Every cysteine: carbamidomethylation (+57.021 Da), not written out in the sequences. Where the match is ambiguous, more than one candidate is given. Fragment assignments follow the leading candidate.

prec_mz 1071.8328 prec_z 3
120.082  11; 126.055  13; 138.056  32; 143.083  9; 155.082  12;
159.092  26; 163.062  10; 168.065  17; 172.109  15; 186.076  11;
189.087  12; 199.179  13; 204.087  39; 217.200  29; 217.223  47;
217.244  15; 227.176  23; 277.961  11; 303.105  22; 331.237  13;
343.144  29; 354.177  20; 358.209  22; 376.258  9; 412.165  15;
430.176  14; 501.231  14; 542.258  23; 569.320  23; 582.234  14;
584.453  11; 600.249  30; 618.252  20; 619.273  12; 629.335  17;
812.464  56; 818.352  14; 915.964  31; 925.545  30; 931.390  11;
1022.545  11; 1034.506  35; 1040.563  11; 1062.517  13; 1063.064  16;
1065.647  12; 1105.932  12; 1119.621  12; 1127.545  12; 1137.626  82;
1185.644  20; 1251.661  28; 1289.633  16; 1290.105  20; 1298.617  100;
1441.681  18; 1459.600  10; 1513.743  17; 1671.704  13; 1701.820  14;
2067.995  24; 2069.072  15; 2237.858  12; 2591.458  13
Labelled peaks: 376.258 (y(3)), 358.209 (y(6)^2), 812.464 (y(7)), 925.545 (y(8)), 1040.563 (y(9)), 1137.626 (y(10)), 569.320 (y(10)^2), 1251.661 (y(11)), 2067.995 (y(17)), 1034.506 (y(17)^2), 1127.545 (y(18)^2), 1298.617 (y(21)^2), 189.087 (b(2)), 618.252 (b(7)), 1022.545 (y(9)-18), 1119.621 (y(10)-18), 1289.633 (y(21)-18^2), 1290.105 (y(21)-17^2), 600.249 (b(7)-18), 155.082 (internal GP), 343.144 (internal PMN), 120.082 (immonium F), 159.092 (immonium W)
ID: STSGPGMPMNWPQFEEWNPDLPHTTTKK
Reliability: 90%
PTMs: none; Elemental formula: C143H209N37O44S2; Calculated mass: 3212.4696 Da; Backbone bonds with an ion: 11 of 27; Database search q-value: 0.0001; Organism: Homo sapiens; Observed mass: 3212.477 Da; Order not fixed by the main ion series: S1-T2, S3-M7, P8-N10, P12-W17, H23-T25, T26-K28

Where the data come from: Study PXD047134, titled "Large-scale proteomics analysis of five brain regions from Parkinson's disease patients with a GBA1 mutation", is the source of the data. organism=Homo sapiens. Sample conditions: material: brain tissue; clinical group: idiopathic Parkinson's disease. Enzyme used for proteolysis: trypsin. Fragmentation was carried out by HCD, with Q Exactive HF as the instrument.